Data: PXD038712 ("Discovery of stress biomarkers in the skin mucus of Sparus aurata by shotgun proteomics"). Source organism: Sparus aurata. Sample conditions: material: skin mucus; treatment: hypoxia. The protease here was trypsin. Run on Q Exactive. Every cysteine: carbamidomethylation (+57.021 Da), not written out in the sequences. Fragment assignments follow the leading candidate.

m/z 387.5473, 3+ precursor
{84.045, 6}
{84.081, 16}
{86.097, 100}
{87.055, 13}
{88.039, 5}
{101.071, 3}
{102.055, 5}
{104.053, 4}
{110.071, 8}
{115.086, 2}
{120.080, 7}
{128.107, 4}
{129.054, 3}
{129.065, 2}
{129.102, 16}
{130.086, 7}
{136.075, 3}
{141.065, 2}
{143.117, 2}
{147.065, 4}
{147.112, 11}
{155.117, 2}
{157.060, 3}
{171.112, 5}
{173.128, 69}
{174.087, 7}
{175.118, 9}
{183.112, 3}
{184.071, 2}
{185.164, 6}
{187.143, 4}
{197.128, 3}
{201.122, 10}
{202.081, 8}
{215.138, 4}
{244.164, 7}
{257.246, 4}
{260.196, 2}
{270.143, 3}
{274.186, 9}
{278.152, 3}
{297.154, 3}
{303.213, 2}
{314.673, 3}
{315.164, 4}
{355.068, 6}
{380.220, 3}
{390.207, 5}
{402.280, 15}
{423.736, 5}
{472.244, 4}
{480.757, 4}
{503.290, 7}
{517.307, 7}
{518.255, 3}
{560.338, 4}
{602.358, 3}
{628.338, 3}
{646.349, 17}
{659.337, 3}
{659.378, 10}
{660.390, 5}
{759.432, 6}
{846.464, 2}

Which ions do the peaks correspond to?
y1 +K (147.112), y2 +R (303.213), y3 +V (402.280), y4 +D (517.307), y5 +E (646.349), y6 +I (759.432), y6^2 (380.220), y7 +S (846.464), y7^2 (423.736), y8^2 +N (480.757), b2 +SL (201.122), b3 +N (315.164), y1-18 (129.102), y1-17 (130.086), y5-18 (628.338), y5-18^2 (314.673), y8-17^2 (472.244), b2-18 (183.112), b3-18 (297.154), a2 (173.128), int. NS-28 (174.087), int. NS-18 (184.071), int. NS (202.081), imm E-18 (84.045), imm K-17 (84.081), imm L/I (86.097), imm N (87.055), imm D (88.039), imm E (102.055)

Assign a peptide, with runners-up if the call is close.
SLNSIEDVRK 0.99

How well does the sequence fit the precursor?
The calculated value is m/z 387.5472, and the resulting error is +0.3 ppm.